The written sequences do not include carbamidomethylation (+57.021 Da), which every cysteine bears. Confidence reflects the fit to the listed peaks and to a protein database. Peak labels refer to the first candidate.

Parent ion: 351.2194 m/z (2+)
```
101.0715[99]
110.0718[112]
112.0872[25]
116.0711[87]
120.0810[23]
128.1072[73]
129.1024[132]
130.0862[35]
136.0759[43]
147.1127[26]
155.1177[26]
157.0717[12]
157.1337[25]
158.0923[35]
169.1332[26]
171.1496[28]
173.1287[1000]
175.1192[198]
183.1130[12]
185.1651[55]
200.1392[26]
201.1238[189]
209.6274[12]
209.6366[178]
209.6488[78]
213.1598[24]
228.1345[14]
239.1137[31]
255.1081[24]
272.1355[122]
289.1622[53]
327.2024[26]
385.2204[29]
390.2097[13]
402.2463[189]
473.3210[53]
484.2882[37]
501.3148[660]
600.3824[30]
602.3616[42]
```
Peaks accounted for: 175.12 (y1), 289.16 (y3), 402.25 (y4), 501.31 (y5), 600.38 (y6), 201.12 (b2), 158.09 (y1-NH3), 272.14 (y3-NH3), 385.22 (y4-NH3), 484.29 (y5-NH3), 183.11 (b2-H2O), 173.13 (a2), 185.17 (VL-CO internal), 213.16 (VL internal), 228.13 (LGG internal), 327.20 (VLGG internal), 112.09 (R-NH3 immonium)
Leading candidate: TVVLGGR
Certainty: secure
Also possible: none in contention
Monoisotopic mass: 700.4232 Da | Error: +1.5 ppm | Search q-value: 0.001 | Measured neutral mass: 700.424 Da

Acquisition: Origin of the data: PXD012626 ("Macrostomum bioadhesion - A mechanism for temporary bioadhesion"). The sample derives from Macrostomum lignano. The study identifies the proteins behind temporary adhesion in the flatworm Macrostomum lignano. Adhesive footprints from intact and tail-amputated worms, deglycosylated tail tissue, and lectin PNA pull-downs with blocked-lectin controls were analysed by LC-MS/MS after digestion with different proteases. Sample conditions: strain: DV1; material: tail tissue; extract: deglycosylated. Proteolysis was carried out with trypsin. The measurements used Q Exactive as the mass spectrometer and HCD for fragmentation.